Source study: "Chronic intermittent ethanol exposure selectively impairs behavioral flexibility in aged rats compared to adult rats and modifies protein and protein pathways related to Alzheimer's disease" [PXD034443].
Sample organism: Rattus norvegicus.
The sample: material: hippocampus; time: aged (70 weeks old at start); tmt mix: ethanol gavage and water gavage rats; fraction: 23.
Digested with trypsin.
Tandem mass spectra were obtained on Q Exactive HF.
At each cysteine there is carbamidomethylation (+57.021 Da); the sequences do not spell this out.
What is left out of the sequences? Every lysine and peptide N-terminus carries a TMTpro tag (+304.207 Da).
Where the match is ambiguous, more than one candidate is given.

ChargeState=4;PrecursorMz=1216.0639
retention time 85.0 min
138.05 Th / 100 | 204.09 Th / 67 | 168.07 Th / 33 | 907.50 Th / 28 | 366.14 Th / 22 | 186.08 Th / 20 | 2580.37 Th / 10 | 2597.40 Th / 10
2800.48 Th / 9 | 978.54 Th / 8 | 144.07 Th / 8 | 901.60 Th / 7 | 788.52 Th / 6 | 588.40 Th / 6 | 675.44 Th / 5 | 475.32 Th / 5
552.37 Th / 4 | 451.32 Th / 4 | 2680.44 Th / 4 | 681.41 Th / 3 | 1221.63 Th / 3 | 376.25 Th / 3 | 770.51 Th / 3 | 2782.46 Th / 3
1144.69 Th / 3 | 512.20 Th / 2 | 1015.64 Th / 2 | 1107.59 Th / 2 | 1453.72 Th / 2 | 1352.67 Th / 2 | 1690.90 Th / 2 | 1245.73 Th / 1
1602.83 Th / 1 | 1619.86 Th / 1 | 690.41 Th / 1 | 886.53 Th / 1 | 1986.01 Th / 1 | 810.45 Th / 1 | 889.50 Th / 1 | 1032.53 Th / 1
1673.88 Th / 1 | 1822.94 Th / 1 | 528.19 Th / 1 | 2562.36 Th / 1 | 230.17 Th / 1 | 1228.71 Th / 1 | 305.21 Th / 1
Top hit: AVISLLNETMNEAPEETK carrying about 2264 Da of N-glycan of unsettled composition
ID confidence: 90%
Measured neutral mass: 4860.226 Da
Annotation: [(138.05, "oxonium HexNAc fragment"), (144.07, "oxonium HexNAc fragment"), (168.07, "oxonium HexNAc-2H2O"), (186.08, "oxonium HexNAc-H2O"), (204.09, "oxonium HexNAc"), (305.21, "intact tag"), (366.14, "oxonium HexHexNAc"), (376.25, "b1"), (451.32, "y1"), (475.32, "b2"), (512.20, "oxonium HexHexNAcFuc"), (528.19, "oxonium Hex2HexNAc"), (552.37, "y2"), (588.40, "b3"), (675.44, "b4"), (681.41, "y3"), (770.51, "b5-H2O"), (788.52, "b5"), (810.45, "y4"), (889.50, "y5-H2O"), (901.60, "b6"), (907.50, "y5"), (978.54, "y6"), (1015.64, "b7"), (1107.59, "y7"), (1144.69, "b8"), (1221.63, "y8"), (1228.71, "b9-NH3"), (1245.73, "b9"), (1352.67, "y9"), (1453.72, "y10"), (1602.83, "b12-NH3"), (1619.86, "b12"), (1673.88, "b13-NH3"), (1690.90, "b13"), (2597.40, "Y0"), (2800.48, "Y1")]